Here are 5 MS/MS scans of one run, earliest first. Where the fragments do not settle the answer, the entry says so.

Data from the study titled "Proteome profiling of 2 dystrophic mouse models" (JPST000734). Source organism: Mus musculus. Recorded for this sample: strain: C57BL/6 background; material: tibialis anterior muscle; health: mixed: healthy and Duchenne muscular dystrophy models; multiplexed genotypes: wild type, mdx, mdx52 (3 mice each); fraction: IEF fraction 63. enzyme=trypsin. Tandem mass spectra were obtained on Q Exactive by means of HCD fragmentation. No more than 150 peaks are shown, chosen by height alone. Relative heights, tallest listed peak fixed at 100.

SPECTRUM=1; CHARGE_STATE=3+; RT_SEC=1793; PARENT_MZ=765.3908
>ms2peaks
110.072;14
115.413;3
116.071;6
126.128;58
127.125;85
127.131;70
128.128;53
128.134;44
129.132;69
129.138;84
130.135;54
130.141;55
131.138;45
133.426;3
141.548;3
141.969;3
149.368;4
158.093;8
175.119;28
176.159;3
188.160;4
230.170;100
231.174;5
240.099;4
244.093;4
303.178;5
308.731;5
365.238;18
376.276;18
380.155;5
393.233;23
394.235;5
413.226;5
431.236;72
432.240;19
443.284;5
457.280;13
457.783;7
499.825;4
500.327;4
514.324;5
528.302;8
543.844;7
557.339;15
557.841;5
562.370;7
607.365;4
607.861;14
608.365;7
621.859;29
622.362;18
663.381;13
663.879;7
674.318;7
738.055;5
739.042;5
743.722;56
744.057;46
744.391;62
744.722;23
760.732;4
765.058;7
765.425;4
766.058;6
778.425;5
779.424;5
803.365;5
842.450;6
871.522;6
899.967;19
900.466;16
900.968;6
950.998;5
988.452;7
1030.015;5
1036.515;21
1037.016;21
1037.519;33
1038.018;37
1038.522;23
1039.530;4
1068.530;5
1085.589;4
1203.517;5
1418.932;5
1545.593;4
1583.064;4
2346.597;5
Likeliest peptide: (+229.16)-YYK(+229.16)LSEM(+15.99)TEQDQQR picked at isotope +1 [near certain, 99%]
Elemental formula: C93[13C]8H159N23[15N]2O33S
Explained peaks: 126.128 tag reporter, 127.125 tag reporter, 127.131 tag reporter, 128.128 tag reporter, 128.134 tag reporter, 129.132 tag reporter, 129.138 tag reporter, 130.135 tag reporter, 130.141 tag reporter, 131.138 tag reporter, 158.093 y1-NH3, 175.119 y1, 230.170 cleaved tag, 231.174 cleaved tag 13C, 303.178 y2, 365.238 a1, 393.233 b1, 394.235 b1 13C, 413.226 y3-H2O, 431.236 y3, 432.240 y3 13C, 457.280 b3²⁺, 457.783 b3²⁺ 13C, 528.302 a2, 557.339 b5²⁺, 557.841 b5²⁺ 13C, 621.859 b6²⁺, 622.362 b6²⁺ 13C, 674.318 y5, 743.722 precursor-CH4SO³⁺, 744.057 precursor-CH4SO³⁺ 13C, 744.391 precursor-CH4SO³⁺ 13C2, 744.722 precursor-CH4SO³⁺ 13C3, 765.058 precursor³⁺, 803.365 y6, 1203.517 y10-CH4SO

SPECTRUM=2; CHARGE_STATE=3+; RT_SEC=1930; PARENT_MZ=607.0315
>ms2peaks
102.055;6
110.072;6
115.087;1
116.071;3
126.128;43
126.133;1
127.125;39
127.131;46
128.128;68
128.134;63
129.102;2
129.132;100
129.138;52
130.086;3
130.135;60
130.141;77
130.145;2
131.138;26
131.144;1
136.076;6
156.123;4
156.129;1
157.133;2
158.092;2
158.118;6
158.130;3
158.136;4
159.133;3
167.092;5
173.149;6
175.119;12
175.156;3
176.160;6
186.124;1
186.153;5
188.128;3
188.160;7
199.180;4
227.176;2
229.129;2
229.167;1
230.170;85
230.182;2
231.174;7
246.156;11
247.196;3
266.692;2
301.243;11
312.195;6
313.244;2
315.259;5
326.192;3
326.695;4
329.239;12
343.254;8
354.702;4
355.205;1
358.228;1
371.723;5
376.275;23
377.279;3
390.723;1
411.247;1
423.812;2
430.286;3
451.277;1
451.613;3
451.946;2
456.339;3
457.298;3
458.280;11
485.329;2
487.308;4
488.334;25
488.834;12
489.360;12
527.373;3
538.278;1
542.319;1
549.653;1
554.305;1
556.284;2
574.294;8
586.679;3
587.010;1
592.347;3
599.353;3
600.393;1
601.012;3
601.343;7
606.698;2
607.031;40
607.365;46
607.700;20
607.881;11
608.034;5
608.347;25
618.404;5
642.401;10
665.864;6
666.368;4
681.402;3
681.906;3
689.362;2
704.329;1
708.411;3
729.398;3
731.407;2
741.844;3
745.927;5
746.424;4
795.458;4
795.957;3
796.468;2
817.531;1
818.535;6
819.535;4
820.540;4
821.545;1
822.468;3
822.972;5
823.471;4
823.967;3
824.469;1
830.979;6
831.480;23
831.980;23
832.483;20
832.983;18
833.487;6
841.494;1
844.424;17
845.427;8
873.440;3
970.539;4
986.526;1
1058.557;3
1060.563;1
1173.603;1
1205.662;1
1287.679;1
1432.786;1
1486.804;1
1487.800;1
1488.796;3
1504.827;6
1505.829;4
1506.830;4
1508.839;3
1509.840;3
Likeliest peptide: (+229.16)-VEE(+14.02)QDK(+229.16)EIK(+229.16) [very likely, 90%]
Elemental formula: C72[13C]12H142N15[15N]3O25
Precursor error: +1.1 ppm
Explained peaks: 102.055 immonium E, 126.128 tag reporter, 126.133 tag reporter, 127.125 tag reporter, 127.131 tag reporter, 128.128 tag reporter, 128.134 tag reporter, 129.132 tag reporter, 129.138 tag reporter, 130.135 tag reporter, 130.141 tag reporter, 130.145 tag reporter, 131.138 tag reporter, 131.144 tag reporter, 230.170 cleaved tag, 231.174 cleaved tag 13C, 301.243 a1, 329.239 b1, 376.275 y1, 377.279 y1 13C, 430.286 a2, 458.280 b2, 488.334 y4²⁺, 488.834 y4²⁺ 13C, 489.360 y2, 600.393 y3-H2O, 601.343 b3, 607.031 precursor³⁺, 607.365 precursor³⁺ 13C, 607.700 precursor³⁺ 13C2, 608.034 precursor³⁺ 13C3, 618.404 y3, 665.864 b7²⁺, 666.368 b7²⁺ 13C, 681.402 y7²⁺, 681.906 y7²⁺ 13C, 729.398 b4, 745.927 y8²⁺, 746.424 y8²⁺ 13C, 844.424 b5, 845.427 b5 13C

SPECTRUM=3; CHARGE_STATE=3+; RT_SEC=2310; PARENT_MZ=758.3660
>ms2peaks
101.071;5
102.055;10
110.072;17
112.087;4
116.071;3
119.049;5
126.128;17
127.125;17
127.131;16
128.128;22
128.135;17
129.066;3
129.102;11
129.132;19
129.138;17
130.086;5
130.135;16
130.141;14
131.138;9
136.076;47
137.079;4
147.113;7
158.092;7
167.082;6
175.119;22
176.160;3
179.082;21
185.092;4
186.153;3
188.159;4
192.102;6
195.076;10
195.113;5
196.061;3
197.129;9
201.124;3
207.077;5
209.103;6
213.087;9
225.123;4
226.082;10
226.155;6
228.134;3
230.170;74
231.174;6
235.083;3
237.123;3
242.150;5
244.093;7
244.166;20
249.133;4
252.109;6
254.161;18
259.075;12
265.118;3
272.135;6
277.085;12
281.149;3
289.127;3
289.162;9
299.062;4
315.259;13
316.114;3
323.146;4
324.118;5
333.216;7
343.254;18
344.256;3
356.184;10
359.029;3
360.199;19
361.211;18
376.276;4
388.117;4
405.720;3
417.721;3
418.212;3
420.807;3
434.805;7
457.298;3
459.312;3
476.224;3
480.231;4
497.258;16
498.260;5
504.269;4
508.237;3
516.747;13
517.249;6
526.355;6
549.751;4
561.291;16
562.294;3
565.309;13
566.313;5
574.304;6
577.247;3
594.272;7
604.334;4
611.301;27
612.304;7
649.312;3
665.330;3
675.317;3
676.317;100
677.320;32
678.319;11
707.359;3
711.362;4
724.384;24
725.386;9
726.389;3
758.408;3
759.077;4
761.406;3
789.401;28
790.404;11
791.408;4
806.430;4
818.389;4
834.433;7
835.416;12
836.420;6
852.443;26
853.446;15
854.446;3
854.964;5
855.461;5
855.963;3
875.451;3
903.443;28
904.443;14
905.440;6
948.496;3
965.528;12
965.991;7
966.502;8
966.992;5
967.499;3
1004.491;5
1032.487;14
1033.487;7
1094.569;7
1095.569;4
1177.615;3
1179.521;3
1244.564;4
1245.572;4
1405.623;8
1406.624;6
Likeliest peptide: (+229.16)-ME(+14.02)GDLNEM(+15.99)EIQLNHANR [very likely, 90%]
Elemental formula: C90[13C]4H154N27[15N]O33S2
Precursor error: -0.8 ppm
Explained peaks: 101.071 immonium Q, 102.055 immonium E, 110.072 immonium H, 112.087 immonium R-NH3, 126.128 tag reporter, 127.125 tag reporter, 127.131 tag reporter, 128.128 tag reporter, 128.135 tag reporter, 129.132 tag reporter, 129.138 tag reporter, 130.135 tag reporter, 130.141 tag reporter, 131.138 tag reporter, 158.092 y1-NH3, 175.119 y1, 209.103 HA internal, 226.082 NE-H2O internal, 228.134 LN internal, 230.170 cleaved tag, 231.174 cleaved tag 13C, 242.150 IQ internal, 244.093 NE internal, 249.133 y4²⁺, 252.109 NH internal, 259.075 EM(+15.99)-H2O internal, 272.135 y2-NH3, 277.085 EM(+15.99) internal, 289.162 y2, 316.114 E(+14.02)GD internal, 323.146 NHA internal, 333.216 a1, 360.199 y3, 361.211 b1, 418.212 y7-NH3²⁺, 480.231 y4-NH3, 497.258 y4, 498.260 y4 13C, 504.269 b2, 561.291 b3, 562.294 b3 13C, 594.272 y5-NH3, 611.301 y5, 612.304 y5 13C, 676.317 b4, 677.320 b4 13C, 678.319 b4 13C2, 707.359 y6-NH3, 724.384 y6, 725.386 y6 13C, 726.389 y6 13C2, 761.406 a5, 789.401 b5, 790.404 b5 13C, 791.408 b5 13C2, 835.416 y7-NH3, 836.420 y7-NH3 13C, 852.443 y7, 853.446 y7 13C, 854.446 y7 13C2, 875.451 a6, 903.443 b6, 904.443 b6 13C, 905.440 b6 13C2, 948.496 y8-NH3, 965.528 y8, 1004.491 a7, 1032.487 b7, 1033.487 b7 13C, 1094.569 y9, 1095.569 y9 13C, 1177.615 y10-CH4SO, 1179.521 b8, 1244.564 b9-CH4SO, 1245.572 b9-CH4SO 13C

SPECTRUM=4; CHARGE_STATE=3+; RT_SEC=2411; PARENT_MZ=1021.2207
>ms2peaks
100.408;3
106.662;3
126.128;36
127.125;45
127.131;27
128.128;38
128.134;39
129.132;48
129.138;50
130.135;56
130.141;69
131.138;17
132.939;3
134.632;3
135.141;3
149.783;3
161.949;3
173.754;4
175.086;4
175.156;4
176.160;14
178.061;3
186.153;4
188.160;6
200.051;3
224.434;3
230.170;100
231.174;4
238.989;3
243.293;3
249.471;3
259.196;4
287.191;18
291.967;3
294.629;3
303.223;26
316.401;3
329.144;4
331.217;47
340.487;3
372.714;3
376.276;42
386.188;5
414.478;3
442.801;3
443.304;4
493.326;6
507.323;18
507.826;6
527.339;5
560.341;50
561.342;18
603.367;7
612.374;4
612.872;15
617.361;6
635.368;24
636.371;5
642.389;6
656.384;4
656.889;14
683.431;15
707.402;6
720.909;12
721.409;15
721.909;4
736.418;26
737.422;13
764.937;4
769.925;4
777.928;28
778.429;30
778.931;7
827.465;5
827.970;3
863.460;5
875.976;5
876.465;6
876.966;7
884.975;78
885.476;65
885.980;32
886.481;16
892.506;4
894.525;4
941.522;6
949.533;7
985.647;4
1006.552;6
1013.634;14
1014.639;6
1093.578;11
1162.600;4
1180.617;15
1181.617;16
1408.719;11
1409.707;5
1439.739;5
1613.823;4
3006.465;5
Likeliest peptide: (+229.16)-TPVK(+229.16)EPNSENVDISSGGGVTGW(+15.99)K(+229.16) [likely, 75%]; none of these [long shot, 25%]
Explained peaks: 126.128 tag reporter, 127.125 tag reporter, 127.131 tag reporter, 128.128 tag reporter, 128.134 tag reporter, 129.132 tag reporter, 129.138 tag reporter, 130.135 tag reporter, 130.141 tag reporter, 131.138 tag reporter, 230.170 cleaved tag, 231.174 cleaved tag 13C, 303.223 a1, 329.144 NVD internal, 331.217 b1, 376.276 y1, 442.801 b4²⁺, 507.323 b5²⁺, 507.826 b5²⁺ 13C, 527.339 b3, 560.341 y2-H2O, 561.342 y2-H2O 13C, 612.872 b7²⁺, 617.361 y3-H2O, 635.368 y3, 636.371 y3 13C, 656.384 b8²⁺, 683.431 PVK(+229.16)E internal, 720.909 b9²⁺, 721.409 b9²⁺ 13C, 721.909 b9²⁺ 13C2, 736.418 y4, 737.422 y4 13C, 777.928 b10²⁺, 778.429 b10²⁺ 13C, 778.931 b10²⁺ 13C2, 827.465 b11²⁺, 827.970 b11²⁺ 13C, 875.976 b12-H2O²⁺, 876.465 b12-NH3²⁺, 876.966 b12-NH3²⁺ 13C, 884.975 b12²⁺, 885.476 b12²⁺ 13C, 885.980 b12²⁺ 13C2, 886.481 b12²⁺ 13C3, 892.506 y6, 894.525 PVK(+229.16)EPN internal, 941.522 b13²⁺, 949.533 y7, 985.647 a5, 1006.552 y8, 1013.634 b5, 1014.639 b5 13C, 1093.578 y9, 1162.600 y10-H2O, 1180.617 y10, 1181.617 y10 13C, 1408.719 y12

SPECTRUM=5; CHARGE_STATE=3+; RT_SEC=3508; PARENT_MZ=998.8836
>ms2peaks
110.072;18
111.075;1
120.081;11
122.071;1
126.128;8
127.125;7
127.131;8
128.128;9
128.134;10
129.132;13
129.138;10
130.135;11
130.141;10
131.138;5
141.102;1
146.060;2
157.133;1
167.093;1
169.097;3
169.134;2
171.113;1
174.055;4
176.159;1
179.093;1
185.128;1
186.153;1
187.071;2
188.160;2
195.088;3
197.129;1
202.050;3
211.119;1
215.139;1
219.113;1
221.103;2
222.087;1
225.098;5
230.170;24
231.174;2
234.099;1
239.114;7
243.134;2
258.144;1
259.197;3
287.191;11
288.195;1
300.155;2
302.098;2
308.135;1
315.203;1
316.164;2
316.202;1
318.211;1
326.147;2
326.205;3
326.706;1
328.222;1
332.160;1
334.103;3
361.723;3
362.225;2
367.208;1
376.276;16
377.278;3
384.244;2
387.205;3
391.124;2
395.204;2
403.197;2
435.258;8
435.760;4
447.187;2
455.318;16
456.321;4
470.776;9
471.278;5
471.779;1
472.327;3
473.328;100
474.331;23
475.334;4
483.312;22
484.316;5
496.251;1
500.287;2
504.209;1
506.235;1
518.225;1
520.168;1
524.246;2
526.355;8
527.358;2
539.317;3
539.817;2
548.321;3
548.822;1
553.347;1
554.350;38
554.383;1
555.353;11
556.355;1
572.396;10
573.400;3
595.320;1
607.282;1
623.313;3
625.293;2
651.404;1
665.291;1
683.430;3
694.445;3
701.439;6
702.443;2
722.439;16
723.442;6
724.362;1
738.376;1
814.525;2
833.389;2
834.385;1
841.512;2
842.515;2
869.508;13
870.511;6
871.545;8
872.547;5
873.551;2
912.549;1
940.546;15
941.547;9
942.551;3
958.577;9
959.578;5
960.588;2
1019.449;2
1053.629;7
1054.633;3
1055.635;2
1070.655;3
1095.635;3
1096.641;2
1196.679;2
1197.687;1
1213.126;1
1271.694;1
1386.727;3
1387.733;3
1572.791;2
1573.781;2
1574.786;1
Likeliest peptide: (+229.16)-GPVAPAFALW(+31.99)DGELLTHSGLEVPK(+229.16) [very likely, 90%]
Elemental formula: C133[13C]8H218N30[15N]2O39
Precursor error: +0.7 ppm
Explained peaks: 110.072 immonium H, 111.075 immonium H 13C, 120.081 immonium F, 126.128 tag reporter, 127.125 tag reporter, 127.131 tag reporter, 128.128 tag reporter, 128.134 tag reporter, 129.132 tag reporter, 129.138 tag reporter, 130.135 tag reporter, 130.141 tag reporter, 131.138 tag reporter, 141.102 AP-CO internal, 157.133 AL-CO internal, 169.097 AP internal, 169.134 PV-CO internal, 171.113 VA internal, 185.128 AL internal, 187.071 GE internal, 197.129 PV internal, 211.119 TH-CO internal, 215.139 LT internal, 219.113 AF internal, 221.103 TH-H2O internal, 225.098 HS internal, 230.170 cleaved tag, 231.174 cleaved tag 13C, 239.114 TH internal, 243.134 EL internal, 258.144 SGL internal, 259.197 a1, 287.191 b1, 288.195 b1 13C, 300.155 GEL internal, 302.098 DGE internal, 308.135 THS-H2O internal, 316.164 PAF internal, 326.147 THS internal, 328.222 LLT internal, 332.160 LW(+31.99) internal, 334.103 W(+31.99)D internal, 376.276 y1, 377.278 y1 13C, 384.244 b2, 387.205 APAF internal, 391.124 W(+31.99)DG internal, 395.204 HSGL internal, 403.197 ALW(+31.99) internal, 447.187 LW(+31.99)D internal, 455.318 a3, 456.321 a3 13C, 473.328 y2, 474.331 y2 13C, 475.334 y2 13C2, 483.312 b3, 484.316 b3 13C, 500.287 PAFAL internal, 504.209 LW(+31.99)DG internal, 518.225 ALW(+31.99)D internal, 520.168 W(+31.99)DGE internal, 526.355 a4, 527.358 a4 13C, 539.317 y8-H2O²⁺, 539.817 y8-H2O²⁺ 13C, 548.321 y8²⁺, 548.822 y8²⁺ 13C, 554.350 b4, 554.383 y3-H2O, 555.353 b4 13C, 556.355 b4 13C2, 572.396 y3, 573.400 y3 13C, 651.404 b5, 683.430 y4-H2O, 694.445 a6, 701.439 y4, 702.443 y4 13C, 722.439 b6, 723.442 b6 13C, 814.525 y5, 841.512 a7, 842.515 a7 13C, 869.508 b7, 870.511 b7 13C, 871.545 y6, 872.547 y6 13C, 873.551 y6 13C2, 912.549 a8, 940.546 b8, 941.547 b8 13C, 942.551 b8 13C2, 958.577 y7, 959.578 y7 13C, 960.588 y7 13C2, 1053.629 b9, 1054.633 b9 13C, 1055.635 b9 13C2, 1095.635 y8, 1096.641 y8 13C, 1196.679 y9, 1197.687 y9 13C, 1271.694 b10, 1386.727 b11, 1387.733 b11 13C, 1572.791 b13, 1573.781 b13 13C, 1574.786 b13 13C2